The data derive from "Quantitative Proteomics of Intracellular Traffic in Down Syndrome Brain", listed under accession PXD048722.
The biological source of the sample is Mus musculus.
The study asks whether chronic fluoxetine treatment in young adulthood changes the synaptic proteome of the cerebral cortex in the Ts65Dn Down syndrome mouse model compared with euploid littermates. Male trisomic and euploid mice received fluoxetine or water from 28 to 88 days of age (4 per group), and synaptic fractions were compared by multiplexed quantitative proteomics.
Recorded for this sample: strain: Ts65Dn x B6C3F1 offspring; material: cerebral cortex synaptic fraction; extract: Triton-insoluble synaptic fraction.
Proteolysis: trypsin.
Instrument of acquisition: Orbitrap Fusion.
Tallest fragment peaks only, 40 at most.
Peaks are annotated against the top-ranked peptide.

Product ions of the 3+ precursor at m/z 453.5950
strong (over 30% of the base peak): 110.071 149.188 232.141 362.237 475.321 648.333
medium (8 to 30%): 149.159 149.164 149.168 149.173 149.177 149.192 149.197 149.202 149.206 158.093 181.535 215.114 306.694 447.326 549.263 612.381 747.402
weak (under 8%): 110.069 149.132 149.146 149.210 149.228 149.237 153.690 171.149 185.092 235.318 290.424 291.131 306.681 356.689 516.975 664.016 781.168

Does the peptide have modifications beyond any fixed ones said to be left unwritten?
Yes - a TMTpro tag on the N-terminus.

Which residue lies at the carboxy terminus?
Arginine, symbol R.

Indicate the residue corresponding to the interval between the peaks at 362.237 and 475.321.
gap=113.084; residue=leucine or isoleucine (L/I); residue mass=113.084

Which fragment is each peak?
232.14 = y2 +GR; 549.26 = y5 +TTD; 648.33 = y6 +V; 747.40 = y7 +V; 362.24 = b1 +[TMTpro]-G; 475.32 = b2 +L; 612.38 = b3 +H; 306.69 = b3++; 158.09 = y1-NH3; 215.11 = y2-NH3; 447.33 = a2; 110.07 = imm H

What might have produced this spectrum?
[TMTpro]-GLHVVTTDGR (near certain)

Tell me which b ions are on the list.
b1, b2 and b3.

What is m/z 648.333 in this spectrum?
At m/z 648.333 the ion is y6, which denotes the last 6 residues (VTTDGR), charge 1+.